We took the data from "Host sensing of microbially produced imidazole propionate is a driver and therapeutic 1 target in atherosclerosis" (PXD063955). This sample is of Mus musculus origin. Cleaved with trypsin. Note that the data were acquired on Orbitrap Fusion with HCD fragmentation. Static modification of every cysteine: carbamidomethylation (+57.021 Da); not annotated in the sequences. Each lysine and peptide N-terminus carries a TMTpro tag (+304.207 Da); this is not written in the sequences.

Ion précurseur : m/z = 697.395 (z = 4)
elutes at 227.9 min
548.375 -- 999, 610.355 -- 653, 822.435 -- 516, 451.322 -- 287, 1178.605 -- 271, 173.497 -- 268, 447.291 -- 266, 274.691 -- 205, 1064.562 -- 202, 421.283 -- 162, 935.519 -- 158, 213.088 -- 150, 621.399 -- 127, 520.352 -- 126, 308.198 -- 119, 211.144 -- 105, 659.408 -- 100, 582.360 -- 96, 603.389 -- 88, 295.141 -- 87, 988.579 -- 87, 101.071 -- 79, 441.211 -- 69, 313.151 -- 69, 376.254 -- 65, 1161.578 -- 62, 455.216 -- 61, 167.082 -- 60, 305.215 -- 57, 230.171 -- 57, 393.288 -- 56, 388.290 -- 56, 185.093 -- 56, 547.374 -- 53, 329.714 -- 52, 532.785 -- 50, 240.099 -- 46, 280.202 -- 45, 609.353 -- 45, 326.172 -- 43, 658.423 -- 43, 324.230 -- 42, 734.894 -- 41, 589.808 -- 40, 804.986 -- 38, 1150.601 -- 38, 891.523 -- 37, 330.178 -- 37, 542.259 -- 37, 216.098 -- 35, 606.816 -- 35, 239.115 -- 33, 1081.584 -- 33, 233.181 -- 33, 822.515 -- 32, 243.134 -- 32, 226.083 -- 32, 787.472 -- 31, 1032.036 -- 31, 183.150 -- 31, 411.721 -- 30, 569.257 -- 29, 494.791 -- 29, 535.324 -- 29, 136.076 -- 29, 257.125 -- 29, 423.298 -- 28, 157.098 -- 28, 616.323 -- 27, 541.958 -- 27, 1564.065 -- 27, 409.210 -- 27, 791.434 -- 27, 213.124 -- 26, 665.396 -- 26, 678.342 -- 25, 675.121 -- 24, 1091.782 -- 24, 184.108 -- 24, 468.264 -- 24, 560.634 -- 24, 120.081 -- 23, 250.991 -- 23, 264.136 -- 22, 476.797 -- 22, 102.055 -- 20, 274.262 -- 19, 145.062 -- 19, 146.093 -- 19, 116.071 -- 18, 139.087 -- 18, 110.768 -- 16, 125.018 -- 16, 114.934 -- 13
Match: AAYPDLENPPLIVTPSQQPK [0.99]
Explained intensity: 76%
Bonds covered: 11 of 19
Protein match: Arginine--tRNA ligase, cytoplasmic (Rars1, Q9D0I9)
Residues: 90-109
Species: Mus musculus
Neutral mass: 2785.551 Da
Residues the ladder does not order: P4-D5, P9-T14, S16-Q18
Labelled peaks: 101.071 [immonium Q], 102.055 [immonium E], 136.076 [immonium Y], 157.098 [int PS-CO], 167.082 [int PS-H2O], 183.150 [int PL-CO], 185.093 [int PS], 211.144 [int PL], 213.088 [int PD], 216.098 [int SQ], 243.134 [int LE], 257.125 [int QQ], 274.691 [y2²⁺], 295.141 [int PSQ-H2O], 305.215 [cleaved tag], 308.198 [int PPL], 313.151 [int PSQ], 324.230 [int PLI], 326.172 [int PDL], 376.254 [b1], 421.283 [int PPLI], 423.298 [int PLIV], 441.211 [int PSQQ], 447.291 [b2], 451.322 [y1], 455.216 [int PDLE], 494.791 [y6²⁺], 520.352 [int PPLIV], 548.375 [y2], 569.257 [int PDLEN], 582.360 [a3], 610.355 [b3], 621.399 [int PPLIVT], 658.423 [y3-H2O], 659.408 [y3-NH3], 787.472 [y4-NH3], 804.986 [y12²⁺], 822.435 [b5], 891.523 [y5], 935.519 [b6], 988.579 [y6], 1064.562 [b7], 1161.578 [b8-NH3], 1178.605 [b8]